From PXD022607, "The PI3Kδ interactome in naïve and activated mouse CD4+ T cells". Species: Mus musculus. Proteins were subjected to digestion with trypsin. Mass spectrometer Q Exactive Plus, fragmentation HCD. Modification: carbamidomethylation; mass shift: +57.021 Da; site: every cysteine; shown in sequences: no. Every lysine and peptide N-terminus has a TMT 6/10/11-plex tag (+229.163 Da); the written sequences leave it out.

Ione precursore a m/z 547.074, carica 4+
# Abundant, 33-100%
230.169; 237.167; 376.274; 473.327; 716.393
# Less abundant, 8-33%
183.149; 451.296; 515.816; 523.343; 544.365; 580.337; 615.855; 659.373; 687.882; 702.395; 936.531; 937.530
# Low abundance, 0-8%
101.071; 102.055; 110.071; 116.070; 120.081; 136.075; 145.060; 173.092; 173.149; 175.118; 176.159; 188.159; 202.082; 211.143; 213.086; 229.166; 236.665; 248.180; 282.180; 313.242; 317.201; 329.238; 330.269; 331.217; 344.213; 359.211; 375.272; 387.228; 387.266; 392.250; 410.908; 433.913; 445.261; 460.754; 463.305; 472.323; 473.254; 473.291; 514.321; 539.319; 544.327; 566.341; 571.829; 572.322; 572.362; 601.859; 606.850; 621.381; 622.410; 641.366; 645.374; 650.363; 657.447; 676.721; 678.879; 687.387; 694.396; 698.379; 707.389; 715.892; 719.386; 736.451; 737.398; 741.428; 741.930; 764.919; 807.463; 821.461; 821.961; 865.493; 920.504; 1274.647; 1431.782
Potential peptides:
1) VSKQEEASGGPLAPK (confidence 0.99)
Backbone bonds with an ion: 13 of 14
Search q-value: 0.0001
From protein: Vasodilator-stimulated phosphoprotein (Vasp, P70460)
Taxon: Mus musculus
Residues whose order the peaks leave open: S2-K3
Annotation:
| m/z | ion |
|---|---|
| 376.27 | y1 |
| 473.33 | y2 |
| 237.17 | y2^2 |
| 544.37 | y3 |
| 657.45 | y4 |
| 329.24 | b1 |
| 387.27 | b3^2 |
| 451.30 | b4^2 |
| 515.82 | b5^2 |
| 580.34 | b6^2 |
| 615.86 | b7^2 |
| 659.37 | b8^2 |
| 687.88 | b9^2 |
| 1431.78 | b10 |
| 716.39 | b10^2 |
| 764.92 | b11^2 |
| 821.46 | b12^2 |
| 920.50 | y14-NH3^2 |
| 571.83 | b6-NH3^2 |
| 606.85 | b7-H2O^2 |
| 650.36 | b8-H2O^2 |
| 678.88 | b9-H2O^2 |
| 707.39 | b10-H2O^2 |
| 145.06 | internal SG |
| 183.15 | internal PL-CO |
| 202.08 | internal SGG |
| 211.14 | internal PL |
| 282.18 | internal PLA |
| 702.40 | internal SKQE |
| 101.07 | Q immonium |
| 102.06 | E immonium |
| 230.17 | whole tag |
| 821.96 | b12^2 iso1 |